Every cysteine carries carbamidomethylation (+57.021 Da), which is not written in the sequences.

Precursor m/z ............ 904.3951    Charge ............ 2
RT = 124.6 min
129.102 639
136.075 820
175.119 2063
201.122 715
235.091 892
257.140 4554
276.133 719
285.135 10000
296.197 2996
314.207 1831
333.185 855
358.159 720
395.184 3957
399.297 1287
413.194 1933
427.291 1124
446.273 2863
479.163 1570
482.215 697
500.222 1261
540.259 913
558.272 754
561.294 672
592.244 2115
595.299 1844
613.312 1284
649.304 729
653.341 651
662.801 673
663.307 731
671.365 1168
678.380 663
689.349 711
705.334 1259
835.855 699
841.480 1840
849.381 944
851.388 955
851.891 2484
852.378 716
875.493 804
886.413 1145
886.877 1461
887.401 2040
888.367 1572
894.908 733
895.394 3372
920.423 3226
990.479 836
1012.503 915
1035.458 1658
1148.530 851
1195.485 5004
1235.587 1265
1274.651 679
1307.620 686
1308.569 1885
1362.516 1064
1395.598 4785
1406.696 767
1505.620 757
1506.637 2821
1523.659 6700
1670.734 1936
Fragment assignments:
175.119  y1 +R
561.294  y5
689.349  y6 +Q
849.381  y7 +C
920.423  y8 +A
1035.458  y9 +D
1195.485  y10 +C
1308.569  y11 +L
1395.598  y12 +S
1523.659  y13 +Q
1670.734  y14 +F
835.855  y14²⁺
285.135  b2 +HF
413.194  b3 +Q
500.222  b4 +S
613.312  b5 +L
888.367  b7 +CD
1506.637  y13-NH3
395.184  b3-H2O
482.215  b4-H2O
595.299  b5-H2O
257.140  a2
895.394  precursor-H2O²⁺
201.122  internal SL
276.133  internal FQ
Proposed sequence: HFQSLCDACQALSDR [99%]
Modifications: only the fixed ones
Chemical formula: C73H114N24O26S2
Theoretical neutral mass: 1806.7778 Da
Mass error: -1.2 ppm
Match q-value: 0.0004

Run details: The enzyme used for digestion was trypsin. Recorded with HCD fragmentation (instrument: Q Exactive).